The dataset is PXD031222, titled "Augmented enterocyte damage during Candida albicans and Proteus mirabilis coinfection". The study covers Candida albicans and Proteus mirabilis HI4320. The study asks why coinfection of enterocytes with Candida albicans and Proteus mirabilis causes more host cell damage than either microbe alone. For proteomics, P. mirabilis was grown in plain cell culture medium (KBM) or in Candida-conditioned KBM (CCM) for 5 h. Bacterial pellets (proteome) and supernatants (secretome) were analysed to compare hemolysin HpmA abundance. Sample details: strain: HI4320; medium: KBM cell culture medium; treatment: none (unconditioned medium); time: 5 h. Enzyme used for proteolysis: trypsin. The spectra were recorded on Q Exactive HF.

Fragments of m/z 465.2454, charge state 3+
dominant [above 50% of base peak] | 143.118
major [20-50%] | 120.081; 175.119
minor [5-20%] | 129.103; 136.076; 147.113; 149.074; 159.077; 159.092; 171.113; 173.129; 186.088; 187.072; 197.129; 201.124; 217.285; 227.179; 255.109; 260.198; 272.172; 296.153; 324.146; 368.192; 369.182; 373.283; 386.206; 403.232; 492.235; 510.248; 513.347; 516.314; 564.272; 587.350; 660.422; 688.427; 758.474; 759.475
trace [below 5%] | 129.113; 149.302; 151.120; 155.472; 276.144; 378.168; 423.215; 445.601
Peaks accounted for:
175.119: y1
403.232: y3
516.314: y4
587.350: y5
324.146: b2
423.215: b3
510.248: b4
386.206: y3-17
492.235: b4-18
296.153: a2
129.113: imm. R
159.092: imm. W
Putative peptide: HWVSPAEAIVER (99%)
Formula: C63H96N18O18 | Calculated monoisotopic mass: 1392.7150 Da | Error: -0.4 ppm | Cleavages seen: 7 of 11 | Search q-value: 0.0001 | Organism: Proteus mirabilis